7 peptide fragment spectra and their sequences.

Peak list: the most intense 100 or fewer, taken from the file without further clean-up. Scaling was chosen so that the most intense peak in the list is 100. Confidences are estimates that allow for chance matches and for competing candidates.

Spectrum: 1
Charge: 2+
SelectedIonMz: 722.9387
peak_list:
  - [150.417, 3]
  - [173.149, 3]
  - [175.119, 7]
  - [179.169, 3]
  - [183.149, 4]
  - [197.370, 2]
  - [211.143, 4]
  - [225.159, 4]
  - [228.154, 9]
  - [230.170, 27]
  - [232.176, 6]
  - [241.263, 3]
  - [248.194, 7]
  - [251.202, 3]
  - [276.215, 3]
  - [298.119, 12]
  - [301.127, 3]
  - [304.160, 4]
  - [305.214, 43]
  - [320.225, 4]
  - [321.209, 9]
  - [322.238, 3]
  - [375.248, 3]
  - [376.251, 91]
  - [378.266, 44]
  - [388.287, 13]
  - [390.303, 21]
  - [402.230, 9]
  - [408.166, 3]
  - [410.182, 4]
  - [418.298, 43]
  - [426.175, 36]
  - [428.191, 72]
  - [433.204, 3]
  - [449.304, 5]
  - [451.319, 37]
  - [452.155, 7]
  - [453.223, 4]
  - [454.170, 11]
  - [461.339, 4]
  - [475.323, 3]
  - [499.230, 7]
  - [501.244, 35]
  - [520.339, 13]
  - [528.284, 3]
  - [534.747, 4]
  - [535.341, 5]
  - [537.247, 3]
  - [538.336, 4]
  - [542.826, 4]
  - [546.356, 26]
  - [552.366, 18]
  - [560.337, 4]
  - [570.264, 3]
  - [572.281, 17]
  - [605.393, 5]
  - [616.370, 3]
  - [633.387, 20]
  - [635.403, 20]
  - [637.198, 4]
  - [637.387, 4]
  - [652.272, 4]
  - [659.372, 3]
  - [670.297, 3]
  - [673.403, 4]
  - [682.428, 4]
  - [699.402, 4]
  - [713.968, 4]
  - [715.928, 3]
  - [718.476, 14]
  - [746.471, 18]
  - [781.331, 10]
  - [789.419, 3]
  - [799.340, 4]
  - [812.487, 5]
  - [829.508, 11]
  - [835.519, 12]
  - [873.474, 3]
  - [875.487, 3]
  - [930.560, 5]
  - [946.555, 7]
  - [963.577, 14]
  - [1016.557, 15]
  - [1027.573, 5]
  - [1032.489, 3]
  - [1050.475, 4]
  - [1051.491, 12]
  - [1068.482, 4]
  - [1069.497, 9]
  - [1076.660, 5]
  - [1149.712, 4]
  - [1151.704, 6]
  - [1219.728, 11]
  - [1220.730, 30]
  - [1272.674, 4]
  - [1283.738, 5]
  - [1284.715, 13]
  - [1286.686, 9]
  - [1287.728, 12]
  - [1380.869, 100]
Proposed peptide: [TMTpro]-IQSLM[Oxidation]TK[TMTpro]
Confidence in the match: near certain
Annotation:
305.214,whole tag
390.303,a1
418.298,b1
451.319,y1
535.341,y2-NH3
546.356,b2
552.366,y2
605.393,a3
633.387,b3
635.403,y3-CH4SO
699.402,y3
718.476,a4
746.471,b4
812.487,y4
829.508,b5-CH4SO
835.519,y5-CH4SO
930.560,b6-CH4SO
963.577,y6-CH4SO
1027.573,y6

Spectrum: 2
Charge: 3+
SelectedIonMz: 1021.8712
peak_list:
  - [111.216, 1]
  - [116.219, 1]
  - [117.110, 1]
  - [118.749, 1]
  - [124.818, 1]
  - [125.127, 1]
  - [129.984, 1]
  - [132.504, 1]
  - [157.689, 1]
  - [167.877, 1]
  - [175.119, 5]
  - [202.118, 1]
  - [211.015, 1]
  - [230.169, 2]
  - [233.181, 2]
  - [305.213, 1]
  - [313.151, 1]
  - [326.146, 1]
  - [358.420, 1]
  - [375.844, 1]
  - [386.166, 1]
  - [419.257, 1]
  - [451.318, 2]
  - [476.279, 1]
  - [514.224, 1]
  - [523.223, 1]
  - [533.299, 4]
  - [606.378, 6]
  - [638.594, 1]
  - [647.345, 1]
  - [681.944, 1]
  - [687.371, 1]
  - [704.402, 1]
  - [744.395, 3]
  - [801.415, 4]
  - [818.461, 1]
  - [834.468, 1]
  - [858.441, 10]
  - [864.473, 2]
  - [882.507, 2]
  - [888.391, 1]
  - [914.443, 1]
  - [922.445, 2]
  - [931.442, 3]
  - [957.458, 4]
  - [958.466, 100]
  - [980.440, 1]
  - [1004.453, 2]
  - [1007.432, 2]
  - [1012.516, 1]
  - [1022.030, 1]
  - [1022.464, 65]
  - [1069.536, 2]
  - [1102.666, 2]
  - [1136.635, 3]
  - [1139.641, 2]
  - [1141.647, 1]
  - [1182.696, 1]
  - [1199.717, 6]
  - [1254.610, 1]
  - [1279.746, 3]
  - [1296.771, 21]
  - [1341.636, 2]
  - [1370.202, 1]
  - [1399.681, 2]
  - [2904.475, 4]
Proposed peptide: [TMTpro]-GGGGPGGGGPGGGGASGGPSQPPGGGGPGIRK[TMTpro]
Confidence in the match: very likely
Annotation:
305.213,whole tag
313.151,internal-PSQ
326.146,internal-PGGGG
419.257,b2
451.318,y1
476.279,b3
533.299,b4
687.371,b6
704.402,y12-NH3++
744.395,b7
801.415,b8
858.441,b9
1012.516,b11
1069.536,b12
1102.666,y9
1182.696,y10-NH3
1199.717,y10
1254.610,b15
1279.746,y11-NH3
1296.771,y11
1341.636,b16

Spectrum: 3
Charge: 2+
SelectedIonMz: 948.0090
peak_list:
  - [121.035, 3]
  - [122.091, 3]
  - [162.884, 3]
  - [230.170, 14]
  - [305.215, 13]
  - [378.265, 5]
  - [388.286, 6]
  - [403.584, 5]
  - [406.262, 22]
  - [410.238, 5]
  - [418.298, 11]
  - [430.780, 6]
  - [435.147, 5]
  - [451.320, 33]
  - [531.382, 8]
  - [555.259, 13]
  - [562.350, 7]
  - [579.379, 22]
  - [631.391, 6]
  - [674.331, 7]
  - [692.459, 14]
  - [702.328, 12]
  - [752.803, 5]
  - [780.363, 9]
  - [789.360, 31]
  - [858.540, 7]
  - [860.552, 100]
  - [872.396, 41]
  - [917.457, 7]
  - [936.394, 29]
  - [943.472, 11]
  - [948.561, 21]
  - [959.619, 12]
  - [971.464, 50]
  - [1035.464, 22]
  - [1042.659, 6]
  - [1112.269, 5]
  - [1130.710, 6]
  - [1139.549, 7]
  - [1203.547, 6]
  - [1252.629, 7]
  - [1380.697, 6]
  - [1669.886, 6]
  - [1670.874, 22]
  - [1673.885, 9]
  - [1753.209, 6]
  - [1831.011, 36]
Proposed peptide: [+304.2071]-TC[+45.9877]FSM[+15.9949]VPALQK[+304.2071]
Confidence in the match: very likely
Annotation:
305.215,whole tag
378.265,a1
406.262,b1
410.238,internal-PALQ
430.780,y5++
451.320,y1
555.259,b2
562.350,y2-NH3
579.379,y2
674.331,a3
692.459,y3
702.328,b3
789.360,b4
860.552,y5
872.396,b5-CH4SO
936.394,b5
959.619,y6
971.464,b6-CH4SO
1035.464,b6
1042.659,y7-CH4SO
1139.549,b8-CH4SO
1203.547,b8
1380.697,b10-CH4SO

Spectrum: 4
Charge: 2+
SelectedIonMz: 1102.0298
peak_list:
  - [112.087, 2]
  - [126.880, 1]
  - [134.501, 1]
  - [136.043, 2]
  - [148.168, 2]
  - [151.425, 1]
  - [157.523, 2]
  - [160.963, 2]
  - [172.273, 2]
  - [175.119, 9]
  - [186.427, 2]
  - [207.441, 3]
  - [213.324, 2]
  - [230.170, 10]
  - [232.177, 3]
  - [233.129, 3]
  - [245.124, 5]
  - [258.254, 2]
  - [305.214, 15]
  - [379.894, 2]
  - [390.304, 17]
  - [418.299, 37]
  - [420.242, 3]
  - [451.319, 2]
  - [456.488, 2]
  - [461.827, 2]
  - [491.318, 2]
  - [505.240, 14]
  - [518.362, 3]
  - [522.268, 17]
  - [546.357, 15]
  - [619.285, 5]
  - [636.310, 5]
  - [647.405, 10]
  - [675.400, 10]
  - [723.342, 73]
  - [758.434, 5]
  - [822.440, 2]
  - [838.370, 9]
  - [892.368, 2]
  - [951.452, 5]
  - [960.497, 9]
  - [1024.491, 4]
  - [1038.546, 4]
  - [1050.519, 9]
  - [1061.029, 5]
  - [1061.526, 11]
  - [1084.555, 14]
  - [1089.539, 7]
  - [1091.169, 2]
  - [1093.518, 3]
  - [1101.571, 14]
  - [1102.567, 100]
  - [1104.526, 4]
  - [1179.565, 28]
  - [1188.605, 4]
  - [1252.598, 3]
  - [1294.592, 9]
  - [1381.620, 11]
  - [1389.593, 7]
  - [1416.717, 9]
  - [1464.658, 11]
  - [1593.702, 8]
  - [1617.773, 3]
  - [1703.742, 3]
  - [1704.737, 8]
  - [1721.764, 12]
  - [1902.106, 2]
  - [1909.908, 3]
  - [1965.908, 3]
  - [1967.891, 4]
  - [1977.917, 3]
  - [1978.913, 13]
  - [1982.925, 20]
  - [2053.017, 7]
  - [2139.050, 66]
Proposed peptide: [TMTpro]-IQEM[Oxidation]SDEVLDSNPYSR
Confidence in the match: near certain
Annotation:
112.087,Imm-R-NH3
175.119,y1
245.124,y2-NH3
305.214,whole tag
390.304,a1
418.299,b1
505.240,y4-NH3
518.362,a2
522.268,y4
546.357,b2
619.285,y5-NH3
636.310,y5
647.405,a3
675.400,b3
723.342,y6
758.434,b4-CH4SO
822.440,b4
838.370,y7
951.452,y8
960.497,b6-CH4SO
1024.491,b6
1050.519,y9
1089.539,b7-CH4SO
1093.518,precursor-NH3++
1179.565,y10
1188.605,b8-CH4SO
1252.598,b8
1294.592,y11
1381.620,y12
1416.717,b10-CH4SO
1464.658,y13-CH4SO
1593.702,y14-CH4SO
1721.764,y15-CH4SO

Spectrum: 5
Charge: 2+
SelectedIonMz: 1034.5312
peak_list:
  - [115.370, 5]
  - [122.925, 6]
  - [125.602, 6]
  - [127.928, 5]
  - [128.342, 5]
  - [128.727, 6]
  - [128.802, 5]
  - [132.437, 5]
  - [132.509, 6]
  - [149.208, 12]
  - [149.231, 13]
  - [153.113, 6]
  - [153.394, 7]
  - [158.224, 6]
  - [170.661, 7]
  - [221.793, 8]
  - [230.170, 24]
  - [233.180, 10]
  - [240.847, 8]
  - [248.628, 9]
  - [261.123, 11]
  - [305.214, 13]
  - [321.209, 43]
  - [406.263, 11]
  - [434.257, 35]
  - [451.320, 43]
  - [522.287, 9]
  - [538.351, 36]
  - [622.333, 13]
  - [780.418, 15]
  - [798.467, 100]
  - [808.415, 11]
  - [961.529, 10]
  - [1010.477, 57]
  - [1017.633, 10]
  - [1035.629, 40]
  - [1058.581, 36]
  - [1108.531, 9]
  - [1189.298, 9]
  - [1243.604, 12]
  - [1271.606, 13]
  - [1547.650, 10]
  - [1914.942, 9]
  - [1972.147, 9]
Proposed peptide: [TMTpro]-ESTWSDPYPYSK[TMTpro]
Confidence in the match: near certain
Annotation:
261.123,internal-PY
305.214,whole tag
406.263,a1
434.257,b1
451.320,y1
538.351,y2
622.333,b3
780.418,a4
798.467,y4
808.415,b4
961.529,y5
1010.477,b6
1058.581,y6
1243.604,y8-NH3

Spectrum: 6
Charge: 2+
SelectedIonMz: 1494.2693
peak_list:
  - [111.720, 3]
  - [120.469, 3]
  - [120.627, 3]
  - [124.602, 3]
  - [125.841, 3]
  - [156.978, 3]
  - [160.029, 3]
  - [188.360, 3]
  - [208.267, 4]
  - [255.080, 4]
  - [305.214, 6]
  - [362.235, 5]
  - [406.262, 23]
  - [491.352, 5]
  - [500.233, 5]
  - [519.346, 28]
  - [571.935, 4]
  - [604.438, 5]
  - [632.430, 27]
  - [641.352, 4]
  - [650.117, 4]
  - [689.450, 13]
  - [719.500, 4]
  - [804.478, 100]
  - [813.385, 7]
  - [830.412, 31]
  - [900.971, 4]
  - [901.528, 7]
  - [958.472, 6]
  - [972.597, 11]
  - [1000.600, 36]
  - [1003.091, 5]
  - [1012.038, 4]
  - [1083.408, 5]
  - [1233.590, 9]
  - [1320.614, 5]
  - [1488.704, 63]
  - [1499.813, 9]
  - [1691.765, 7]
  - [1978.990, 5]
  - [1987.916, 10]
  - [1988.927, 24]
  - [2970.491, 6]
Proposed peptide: [TMTpro]-TLLGDPVPSLSDPASTSSQPGSQSQAR
Confidence in the match: very likely
Annotation:
305.214,whole tag
406.262,b1
491.352,a2
500.233,internal-PSLSD
519.346,b2
604.438,a3
632.430,b3
689.450,b4
804.478,b5
813.385,y8-NH3
830.412,y8
901.528,b6
958.472,y9
1000.600,b7
1233.590,y12
1320.614,y13
1488.704,y15
1987.916,y20

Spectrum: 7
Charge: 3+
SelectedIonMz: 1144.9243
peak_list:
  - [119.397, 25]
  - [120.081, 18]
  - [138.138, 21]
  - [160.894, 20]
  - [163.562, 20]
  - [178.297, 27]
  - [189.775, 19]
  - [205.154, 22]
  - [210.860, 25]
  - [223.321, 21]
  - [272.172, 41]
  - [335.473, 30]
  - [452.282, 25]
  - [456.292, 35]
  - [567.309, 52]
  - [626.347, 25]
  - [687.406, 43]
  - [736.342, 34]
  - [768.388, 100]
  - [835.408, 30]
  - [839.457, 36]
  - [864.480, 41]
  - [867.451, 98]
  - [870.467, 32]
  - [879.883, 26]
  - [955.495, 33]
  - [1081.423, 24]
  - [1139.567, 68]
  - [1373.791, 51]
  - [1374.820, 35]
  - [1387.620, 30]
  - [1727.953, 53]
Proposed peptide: [TMTpro]-FDSNVSGQSSFGTSPAADNIEK[TMTpro]EALPR
Confidence in the match: very likely
Annotation:
120.081,Imm-F
272.172,y2
452.282,b1
456.292,y4
567.309,b2
626.347,a3
687.406,y9++
768.388,b4
839.457,a5
864.480,y13++
867.451,b5
1139.567,b8
1373.791,y9
1727.953,y13

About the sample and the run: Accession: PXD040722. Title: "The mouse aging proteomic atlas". Sampled organism(s): Mus musculus. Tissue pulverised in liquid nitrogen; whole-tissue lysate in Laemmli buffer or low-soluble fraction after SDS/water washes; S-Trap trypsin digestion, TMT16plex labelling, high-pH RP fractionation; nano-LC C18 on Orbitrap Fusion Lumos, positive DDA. Digestion protease: trypsin. The data come from Orbitrap Fusion Lumos.